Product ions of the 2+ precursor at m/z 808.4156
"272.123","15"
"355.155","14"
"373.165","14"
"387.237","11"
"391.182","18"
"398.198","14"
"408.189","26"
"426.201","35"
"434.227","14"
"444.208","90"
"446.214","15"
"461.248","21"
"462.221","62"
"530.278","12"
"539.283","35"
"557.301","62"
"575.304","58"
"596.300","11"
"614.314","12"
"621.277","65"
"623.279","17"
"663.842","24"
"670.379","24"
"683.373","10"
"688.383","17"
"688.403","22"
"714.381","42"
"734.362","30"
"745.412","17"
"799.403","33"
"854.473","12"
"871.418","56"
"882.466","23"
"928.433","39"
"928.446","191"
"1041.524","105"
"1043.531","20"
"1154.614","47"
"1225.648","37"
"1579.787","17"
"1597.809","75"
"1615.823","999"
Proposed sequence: STTTALIGHLC[Carbamidomethyl]ASAGR (0.99)
Elemental formula: C66H114N22O23S | Theoretical neutral mass: 1614.8148 Da | Error: +1.1 ppm | Cleavages seen: 10 of 15 | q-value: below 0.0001 | Protein match: UDP-N-acetylmuramoylalanine--D-glutamate ligase (murD, B8H096) | Protein positions: 128-143 | Observed mass: 1614.817 Da
Ions assigned: 461.248 y5, 621.277 y6, 734.362 y7, 871.418 y8, 928.446 y9, 1041.524 y10, 1154.614 y11, 1225.648 y12, 663.842 y13++, 714.381 y14++, 391.182 b4, 462.221 b5, 575.304 b6, 688.383 b7, 745.412 b8, 882.466 b9, 272.123 b3-H2O, 373.165 b4-H2O, 444.208 b5-H2O, 557.301 b6-H2O, 670.379 b7-H2O, 434.227 a5, 854.473 a9, 799.403 precursor-H2O++, 1615.823 precursor

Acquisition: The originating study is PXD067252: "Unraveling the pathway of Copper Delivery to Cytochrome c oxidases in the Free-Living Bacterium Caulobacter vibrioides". Organism(s): Caulobacter vibrioides NA1000. enzyme=trypsin. Instrument | timsTOF Pro.